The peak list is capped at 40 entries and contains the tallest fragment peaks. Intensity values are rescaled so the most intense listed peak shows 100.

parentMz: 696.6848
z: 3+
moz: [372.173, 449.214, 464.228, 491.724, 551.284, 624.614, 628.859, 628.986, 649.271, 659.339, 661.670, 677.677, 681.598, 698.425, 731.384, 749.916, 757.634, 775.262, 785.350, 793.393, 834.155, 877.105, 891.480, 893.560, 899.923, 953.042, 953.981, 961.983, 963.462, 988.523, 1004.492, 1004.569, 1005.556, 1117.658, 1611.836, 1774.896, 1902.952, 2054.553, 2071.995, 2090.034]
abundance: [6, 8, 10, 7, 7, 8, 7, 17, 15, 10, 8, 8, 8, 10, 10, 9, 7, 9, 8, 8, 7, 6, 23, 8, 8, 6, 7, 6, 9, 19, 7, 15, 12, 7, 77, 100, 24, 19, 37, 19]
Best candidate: GGAQYDQNHIILNTVSTEK (good)
PTMs: none
Chemical formula: C89H142N26O32
Matched intensity: 44%
Bond coverage: 8 of 18
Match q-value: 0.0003
Protein's organism: Mus musculus
Stretches of unproven order: G2-A3, D6-H9, L12-V15, S16-K19
Identified fragments:
464.228  y4+
891.480  y8+
1004.569  y9+
1117.658  y10+
1611.836  y14+
1774.896  y15+
1902.952  y16+
677.677  y18+++

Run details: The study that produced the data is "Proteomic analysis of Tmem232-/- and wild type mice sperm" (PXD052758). The sample was prepared from Mus musculus. Recorded for this sample: material: sperm from caudal epididymis; time: 8 weeks old; multiplexed genotypes: Tmem232 knockout and wild type. The enzyme used for digestion was trypsin. The instrument used was timsTOF Pro. Multiply charged fragments may be listed at their singly charged m/z, since the data were charge-deconvoluted.